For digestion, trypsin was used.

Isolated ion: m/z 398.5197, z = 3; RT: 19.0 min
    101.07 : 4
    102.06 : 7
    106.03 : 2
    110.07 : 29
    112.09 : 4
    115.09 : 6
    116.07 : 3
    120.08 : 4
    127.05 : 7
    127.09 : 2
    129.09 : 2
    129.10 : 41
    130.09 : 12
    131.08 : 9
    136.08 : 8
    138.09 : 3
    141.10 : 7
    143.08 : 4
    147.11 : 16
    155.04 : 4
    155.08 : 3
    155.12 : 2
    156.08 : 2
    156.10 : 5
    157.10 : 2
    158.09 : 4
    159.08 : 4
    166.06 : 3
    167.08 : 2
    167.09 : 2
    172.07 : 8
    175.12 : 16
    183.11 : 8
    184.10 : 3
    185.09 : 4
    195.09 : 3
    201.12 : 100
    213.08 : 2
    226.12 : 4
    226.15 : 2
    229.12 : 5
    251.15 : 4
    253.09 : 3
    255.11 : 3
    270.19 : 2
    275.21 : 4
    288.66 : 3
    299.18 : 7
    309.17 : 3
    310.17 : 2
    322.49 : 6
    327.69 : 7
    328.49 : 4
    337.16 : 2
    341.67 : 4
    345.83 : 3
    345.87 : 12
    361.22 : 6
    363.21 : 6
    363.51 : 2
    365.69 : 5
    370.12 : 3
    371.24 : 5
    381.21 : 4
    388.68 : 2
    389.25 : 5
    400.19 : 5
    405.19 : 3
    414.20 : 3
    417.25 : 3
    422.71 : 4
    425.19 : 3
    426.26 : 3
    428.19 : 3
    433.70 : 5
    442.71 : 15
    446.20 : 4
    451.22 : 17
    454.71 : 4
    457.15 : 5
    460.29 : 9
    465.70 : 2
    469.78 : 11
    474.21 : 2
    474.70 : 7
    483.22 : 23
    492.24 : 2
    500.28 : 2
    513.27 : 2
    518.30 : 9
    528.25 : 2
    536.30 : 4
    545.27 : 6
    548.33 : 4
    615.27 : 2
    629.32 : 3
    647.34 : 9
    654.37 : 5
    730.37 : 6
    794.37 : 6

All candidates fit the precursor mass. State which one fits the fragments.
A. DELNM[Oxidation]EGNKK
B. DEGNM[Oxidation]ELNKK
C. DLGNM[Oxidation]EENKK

C

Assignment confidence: confident, 99%
Assignments: 147.11 -> y1, 275.21 -> y2, 389.25 -> y3, 518.30 -> y4, 647.34 -> y5, 794.37 -> y6, 454.71 -> y7²⁺, 483.22 -> y8²⁺, 229.12 -> b2, 129.10 -> y1-H2O, 130.09 -> y1-NH3, 371.24 -> y3-H2O, 500.28 -> y4-H2O, 629.32 -> y5-H2O, 730.37 -> y6-CH4SO, 388.68 -> y6-H2O²⁺, 422.71 -> y7-CH4SO²⁺, 446.20 -> y7-NH3²⁺, 451.22 -> y8-CH4SO²⁺, 474.21 -> y8-H2O²⁺, 474.70 -> y8-NH3²⁺, 201.12 -> a2, 102.06 -> E immonium